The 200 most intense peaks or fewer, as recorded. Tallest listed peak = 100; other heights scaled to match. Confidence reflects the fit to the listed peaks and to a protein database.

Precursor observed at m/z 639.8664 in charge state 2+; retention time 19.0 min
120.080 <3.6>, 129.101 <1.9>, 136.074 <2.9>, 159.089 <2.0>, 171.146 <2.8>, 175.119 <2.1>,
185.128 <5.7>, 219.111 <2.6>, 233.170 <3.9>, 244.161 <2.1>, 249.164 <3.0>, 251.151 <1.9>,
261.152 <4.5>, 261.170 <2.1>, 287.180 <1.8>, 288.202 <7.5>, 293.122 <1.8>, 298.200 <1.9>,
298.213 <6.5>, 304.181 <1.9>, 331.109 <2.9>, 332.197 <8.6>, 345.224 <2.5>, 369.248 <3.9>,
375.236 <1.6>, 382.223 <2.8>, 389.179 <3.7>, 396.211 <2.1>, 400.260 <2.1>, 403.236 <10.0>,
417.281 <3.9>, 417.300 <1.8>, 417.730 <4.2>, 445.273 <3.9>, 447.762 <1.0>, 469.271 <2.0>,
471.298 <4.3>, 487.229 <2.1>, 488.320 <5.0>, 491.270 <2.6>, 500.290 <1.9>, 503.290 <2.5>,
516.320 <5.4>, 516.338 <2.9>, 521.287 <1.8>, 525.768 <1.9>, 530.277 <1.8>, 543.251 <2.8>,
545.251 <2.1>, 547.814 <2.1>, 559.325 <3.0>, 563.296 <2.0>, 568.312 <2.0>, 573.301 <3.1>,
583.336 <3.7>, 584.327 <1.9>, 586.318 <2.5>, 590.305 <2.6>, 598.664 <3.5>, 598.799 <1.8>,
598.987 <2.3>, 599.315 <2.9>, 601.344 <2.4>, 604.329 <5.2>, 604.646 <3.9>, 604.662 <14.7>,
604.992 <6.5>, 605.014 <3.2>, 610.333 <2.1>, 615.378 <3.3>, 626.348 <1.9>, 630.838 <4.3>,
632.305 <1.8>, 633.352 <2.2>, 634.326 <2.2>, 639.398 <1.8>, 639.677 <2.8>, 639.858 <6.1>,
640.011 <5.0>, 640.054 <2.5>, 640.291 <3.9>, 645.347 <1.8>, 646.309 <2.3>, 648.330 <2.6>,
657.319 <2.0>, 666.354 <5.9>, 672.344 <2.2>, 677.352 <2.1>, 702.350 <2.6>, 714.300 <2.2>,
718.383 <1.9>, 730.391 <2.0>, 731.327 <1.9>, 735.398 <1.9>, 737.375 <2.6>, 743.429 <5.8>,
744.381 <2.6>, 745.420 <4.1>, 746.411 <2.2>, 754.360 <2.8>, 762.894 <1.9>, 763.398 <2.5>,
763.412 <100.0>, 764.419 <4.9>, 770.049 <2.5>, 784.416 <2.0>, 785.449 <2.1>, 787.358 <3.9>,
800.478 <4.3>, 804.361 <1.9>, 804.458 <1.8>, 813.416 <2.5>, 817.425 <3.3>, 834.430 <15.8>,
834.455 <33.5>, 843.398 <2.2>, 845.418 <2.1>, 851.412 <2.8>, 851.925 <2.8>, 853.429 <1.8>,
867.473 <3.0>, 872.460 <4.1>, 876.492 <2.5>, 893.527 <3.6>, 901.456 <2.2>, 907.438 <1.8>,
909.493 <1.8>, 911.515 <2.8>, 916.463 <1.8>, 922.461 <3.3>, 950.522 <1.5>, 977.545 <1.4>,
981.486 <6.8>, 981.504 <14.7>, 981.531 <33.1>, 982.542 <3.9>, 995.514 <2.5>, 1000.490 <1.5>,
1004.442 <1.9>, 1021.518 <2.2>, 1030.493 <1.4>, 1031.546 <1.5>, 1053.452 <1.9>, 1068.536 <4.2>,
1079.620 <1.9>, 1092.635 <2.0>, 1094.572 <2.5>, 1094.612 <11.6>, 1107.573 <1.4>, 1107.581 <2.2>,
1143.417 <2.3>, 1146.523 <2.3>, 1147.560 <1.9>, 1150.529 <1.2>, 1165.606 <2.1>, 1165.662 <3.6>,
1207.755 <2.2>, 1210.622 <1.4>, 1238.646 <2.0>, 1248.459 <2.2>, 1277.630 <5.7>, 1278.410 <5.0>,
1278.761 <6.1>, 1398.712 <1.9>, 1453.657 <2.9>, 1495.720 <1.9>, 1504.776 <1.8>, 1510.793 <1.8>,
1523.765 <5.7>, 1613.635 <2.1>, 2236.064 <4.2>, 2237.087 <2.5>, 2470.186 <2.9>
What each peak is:
y(1)+ +R 175.119
y(3)+ +VT 375.236
y(4)+ +Q 503.290
y(5)+ +Y 666.354
y(6)+ +P 763.412
y(7)+ +A 834.455
y(7)++ 417.730
y(8)+ +F 981.504
y(8)++ 491.270
y(9)+ +L 1094.612
y(9)++ 547.814
y(10)+ +A 1165.662
b(2)+ +LA 185.128
b(3)+ +L 298.213
b(4)+ +F 445.273
b(5)+ +A 516.320
y(7)-NH3+ 817.425
int ALF 332.197
int ALFA 403.236
imm. F 120.080
imm. Y 136.074
y(6)+ isotope 764.419
Best hit: LALFAPYQVTR [99%]
Modifications: none
Precursor mass error: +3.9 ppm
Explained intensity: 34%
Cleavages seen: 9 of 10
Measured neutral mass: 1277.718 Da
Order taken from the database: V9-T10

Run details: Proteolysis: trypsin. Recorded on Q Exactive HF.